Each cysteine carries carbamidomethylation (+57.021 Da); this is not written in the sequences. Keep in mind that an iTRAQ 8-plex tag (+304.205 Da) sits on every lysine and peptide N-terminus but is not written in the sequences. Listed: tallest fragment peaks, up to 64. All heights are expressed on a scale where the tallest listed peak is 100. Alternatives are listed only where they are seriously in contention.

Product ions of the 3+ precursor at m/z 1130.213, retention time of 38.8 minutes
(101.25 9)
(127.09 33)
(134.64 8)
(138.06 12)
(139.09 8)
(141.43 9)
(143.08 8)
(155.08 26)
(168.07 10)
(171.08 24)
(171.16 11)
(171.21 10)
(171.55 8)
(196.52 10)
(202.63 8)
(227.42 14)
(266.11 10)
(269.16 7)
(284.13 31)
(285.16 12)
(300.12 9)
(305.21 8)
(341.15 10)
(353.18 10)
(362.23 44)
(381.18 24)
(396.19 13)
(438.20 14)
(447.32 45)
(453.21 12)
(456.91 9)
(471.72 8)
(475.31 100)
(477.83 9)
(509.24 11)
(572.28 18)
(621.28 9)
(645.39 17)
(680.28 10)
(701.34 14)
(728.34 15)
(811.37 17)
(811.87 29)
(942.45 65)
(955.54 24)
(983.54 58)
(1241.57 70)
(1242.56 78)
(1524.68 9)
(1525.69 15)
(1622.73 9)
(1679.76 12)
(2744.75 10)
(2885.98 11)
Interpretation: GLP[+15.9949]GPP[+15.9949]GAP[+15.9949]GPQGFQGPPGEP[+15.9949]GEP[+15.9949]GASGPMGPR
Probability: 35%
Other contenders: -
Peak annotations:
mz,ion
127.09,int(GP-CO)
143.08,int(P[+15.9949]G-CO)
155.08,int(GP)
171.08,int(P[+15.9949]G)
266.11,int(PGE-H2O)
284.13,int(PGE)
362.23,b1
381.18,int(P[+15.9949]GPP[+15.9949])
396.19,int(P[+15.9949]GPQ)
438.20,int(P[+15.9949]GPP[+15.9949]G)
447.32,a2
453.21,int(P[+15.9949]GPQG)
471.72,y10^2
475.31,b2
509.24,int(P[+15.9949]GPP[+15.9949]GA)
621.28,y13^2
645.39,b4
701.34,y7
811.37,y17^2
811.87,y17^2 M+1
942.45,y10
983.54,b8
1241.57,y13
1242.56,y13 M+1
1524.68,y16

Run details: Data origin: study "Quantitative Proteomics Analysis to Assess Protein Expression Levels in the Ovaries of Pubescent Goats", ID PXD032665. Organism(s): Capra hircus. The proteins underwent trypsin digestion. Instrument for these spectra: Q Exactive HF.